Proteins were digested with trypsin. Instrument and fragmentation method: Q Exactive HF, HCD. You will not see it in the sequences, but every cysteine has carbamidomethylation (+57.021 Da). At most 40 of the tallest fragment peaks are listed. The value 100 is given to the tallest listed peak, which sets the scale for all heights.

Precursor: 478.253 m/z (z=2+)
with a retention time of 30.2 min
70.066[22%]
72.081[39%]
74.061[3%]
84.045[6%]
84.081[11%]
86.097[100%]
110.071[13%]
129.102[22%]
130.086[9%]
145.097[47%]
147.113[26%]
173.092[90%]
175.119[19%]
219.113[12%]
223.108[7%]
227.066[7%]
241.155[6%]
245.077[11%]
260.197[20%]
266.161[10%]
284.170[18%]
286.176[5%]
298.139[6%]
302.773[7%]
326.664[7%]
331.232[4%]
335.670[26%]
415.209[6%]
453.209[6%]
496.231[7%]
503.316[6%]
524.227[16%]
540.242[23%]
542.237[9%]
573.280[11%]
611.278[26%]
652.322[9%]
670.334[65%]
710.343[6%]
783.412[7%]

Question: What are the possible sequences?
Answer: TALPSAMHK (almost certain, 99%)

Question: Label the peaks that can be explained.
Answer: 86.097 -> imm L/I; 173.092 -> b2; 670.334 -> y6; 145.097 -> a2; 335.670 -> y6^2+; 147.113 -> y1; 70.066 -> imm P; 129.102 -> y1-H2O; 284.170 -> y2; 524.227 -> int(PSAMH); 110.071 -> imm H; 573.280 -> y5; 84.081 -> imm K-NH3; 266.161 -> y2-H2O; 652.322 -> y6-H2O; 130.086 -> y1-NH3; 783.412 -> y7; 326.664 -> y6-H2O^2+; 415.209 -> y3; 286.176 -> b3; 74.061 -> a1
Probable co-eluting peptide: EDVASYDR [z=2] - 175.119 -> y1; 245.077 -> b2; 453.209 -> y3; 540.242 -> y4; 611.278 -> y5; 710.343 -> y6